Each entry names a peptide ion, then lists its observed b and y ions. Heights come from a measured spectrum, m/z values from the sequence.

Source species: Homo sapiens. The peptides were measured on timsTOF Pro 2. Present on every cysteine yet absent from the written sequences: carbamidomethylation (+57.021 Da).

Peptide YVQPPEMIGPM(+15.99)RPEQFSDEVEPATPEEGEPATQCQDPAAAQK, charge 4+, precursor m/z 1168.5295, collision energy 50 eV
346.21/471 y3 | 391.20/507 b3 | 585.34/375 y6
693.33/1000 y13++ | 700.36/537 y7 | 828.42/493 y8
958.47/500 b8 | 988.45/662 y9 | 1015.49/669 b9
1174.04/632 b20++ | 1322.61/81 b23++ | 1385.65/412 y13

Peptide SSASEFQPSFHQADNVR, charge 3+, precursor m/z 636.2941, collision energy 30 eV
420.21/620 y7++ | 493.74/413 y8++ | 503.26/394 y4
537.26/325 y9++ | 574.29/501 y5 | 585.79/1000 y10++
609.25/606 b6 | 649.82/338 y11++ | 702.35/331 y6
723.35/501 y12++ | 787.87/338 y13++ | 831.39/289 y14++
839.41/187 y7 | 866.88/197 b16++ | 866.91/321 y15++
910.42/321 y16++ | 986.48/164 y8 | 1073.51/518 y9
1170.57/285 y10

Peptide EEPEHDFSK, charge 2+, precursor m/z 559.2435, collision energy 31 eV
356.15/923 b3 | 381.21/789 y3 | 496.24/740 y4
737.27/817 b6 | 762.34/865 y6 | 859.39/1000 y7

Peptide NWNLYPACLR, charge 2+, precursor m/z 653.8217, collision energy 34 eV
301.13/517 b2 | 415.17/695 b3 | 528.26/385 b4
616.32/1000 y5 | 779.39/581 y6 | 892.47/271 y7
1006.51/449 y8

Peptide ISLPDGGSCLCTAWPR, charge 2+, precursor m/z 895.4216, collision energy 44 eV
272.17/532 y2 | 458.25/468 y3 | 526.29/563 b5
529.29/741 y4 | 630.34/684 y5 | 640.33/874 b7
727.36/1000 b8 | 790.37/437 y6 | 887.39/127 b9
1000.48/418 b10 | 1063.48/260 y8 | 1150.51/639 y9
1160.51/228 b11 | 1207.53/607 y10 | 1264.56/506 y11
1332.59/260 b13 | 1379.58/658 y12 | 1476.64/759 y13